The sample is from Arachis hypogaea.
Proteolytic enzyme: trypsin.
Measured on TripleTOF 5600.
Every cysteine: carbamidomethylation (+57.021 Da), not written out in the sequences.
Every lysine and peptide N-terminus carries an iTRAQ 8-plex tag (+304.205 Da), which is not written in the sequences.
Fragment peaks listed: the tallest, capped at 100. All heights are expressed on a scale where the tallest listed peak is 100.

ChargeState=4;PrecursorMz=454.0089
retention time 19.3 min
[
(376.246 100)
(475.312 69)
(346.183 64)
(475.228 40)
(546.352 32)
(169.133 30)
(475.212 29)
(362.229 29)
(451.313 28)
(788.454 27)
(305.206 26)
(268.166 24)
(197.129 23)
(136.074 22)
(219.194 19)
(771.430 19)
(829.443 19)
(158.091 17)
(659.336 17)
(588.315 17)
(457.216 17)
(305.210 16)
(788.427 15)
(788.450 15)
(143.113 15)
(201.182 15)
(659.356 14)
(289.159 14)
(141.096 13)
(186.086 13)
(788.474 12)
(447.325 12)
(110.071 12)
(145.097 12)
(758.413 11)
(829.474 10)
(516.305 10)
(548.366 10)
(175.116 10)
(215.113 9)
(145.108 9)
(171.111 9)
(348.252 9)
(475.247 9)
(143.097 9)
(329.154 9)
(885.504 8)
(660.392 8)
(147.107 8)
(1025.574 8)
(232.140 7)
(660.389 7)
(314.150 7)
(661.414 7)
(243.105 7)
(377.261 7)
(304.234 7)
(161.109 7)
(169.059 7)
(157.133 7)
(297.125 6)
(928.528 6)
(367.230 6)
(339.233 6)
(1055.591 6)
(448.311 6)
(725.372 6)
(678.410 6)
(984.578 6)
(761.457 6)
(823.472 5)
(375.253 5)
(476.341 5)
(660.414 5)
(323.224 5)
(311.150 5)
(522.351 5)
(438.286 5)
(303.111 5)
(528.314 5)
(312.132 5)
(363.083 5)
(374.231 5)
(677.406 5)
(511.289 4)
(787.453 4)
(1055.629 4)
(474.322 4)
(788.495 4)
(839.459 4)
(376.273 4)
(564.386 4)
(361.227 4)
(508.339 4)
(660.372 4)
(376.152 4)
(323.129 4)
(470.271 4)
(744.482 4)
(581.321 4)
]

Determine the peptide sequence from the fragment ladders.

At charge 4+, a precursor m/z of 454.0089 gives a neutral mass of 1812.006 Da.

The y series goes from the C-terminus, and its starting value is water plus a proton (19.018):
y1 175.116: +156.098 = R
y2 232.140: +57.024 = G
y3 289.159: +57.019 = G
y4 346.183: +57.024 = G
y5 475.228: +129.045 = E
y6 588.315: +113.087 = L/I
y7 659.356: +71.041 = A
y8 758.413: +99.057 = V
y9 829.443: +71.030 = A
y10 928.528: +99.085 = V
y11 1025.574: +97.046 = P
Interval from the last y ion to the full peptide (MH+): 787.44 = a gap, not read here

b series | from N-terminus | start H+ (1.007):
b1 376.246: +375.239 = A with the terminal +304.21
b2 475.312: +99.066 = V
b3 546.352: +71.040 = A
b4 660.392: +114.040 = N
b5 788.454: +128.062 = Q
b6 885.504: +97.050 = P
b7 984.578: +99.074 = V
b8 1055.629: +71.051 = A

The matched sequence, AVANQPVAVAIEGGGR, has a theoretical mass of 1812.016 Da. Caveat: nothing in these steps tells L from I.

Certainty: 0.99
Peak identities: 175.12 = y1 +R | 232.14 = y2 +G | 289.16 = y3 +G | 346.18 = y4 +G | 475.23 = y5 +E | 588.32 = y6 +I | 659.36 = y7 +A | 758.41 = y8 +V | 829.44 = y9 +A | 928.53 = y10 +V | 1025.57 = y11 +P | 376.25 = b1 +A | 475.31 = b2 +V | 546.35 = b3 +A | 660.39 = b4 +N | 788.45 = b5 +Q | 885.50 = b6 +P | 984.58 = b7 +V | 1055.63 = b8 +A | 158.09 = y1-NH3 | 215.11 = y2-NH3 | 329.15 = y4-NH3 | 457.22 = y5-H2O | 771.43 = b5-NH3 | 348.25 = a1 | 447.33 = a2 | 169.13 = int PV-CO | 171.11 = int VA | 186.09 = int AN | 197.13 = int PV | 268.17 = int PVA | 367.23 = int PVAV | 305.21 = tag ion